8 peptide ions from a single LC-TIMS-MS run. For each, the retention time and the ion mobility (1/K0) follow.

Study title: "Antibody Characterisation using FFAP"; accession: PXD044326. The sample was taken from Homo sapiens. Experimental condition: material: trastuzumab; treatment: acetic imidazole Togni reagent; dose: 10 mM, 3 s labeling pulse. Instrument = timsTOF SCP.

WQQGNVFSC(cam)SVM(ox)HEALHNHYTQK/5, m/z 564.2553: 19.1 min, 1/K0 0.824
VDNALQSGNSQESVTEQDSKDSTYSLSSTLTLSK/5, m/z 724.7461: 24.2 min, 1/K0 0.976
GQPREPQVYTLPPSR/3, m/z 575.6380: 16.1 min, 1/K0 0.780
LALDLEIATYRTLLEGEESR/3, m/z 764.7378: 34.4 min, 1/K0 0.925
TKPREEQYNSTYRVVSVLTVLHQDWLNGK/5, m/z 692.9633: 32.3 min, 1/K0 0.945
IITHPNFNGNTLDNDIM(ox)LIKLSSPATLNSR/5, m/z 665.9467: 31.4 min, 1/K0 0.926
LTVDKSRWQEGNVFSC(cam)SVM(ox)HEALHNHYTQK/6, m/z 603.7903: 20.4 min, 1/K0 0.845
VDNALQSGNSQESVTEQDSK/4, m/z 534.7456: 11.7 min, 1/K0 0.824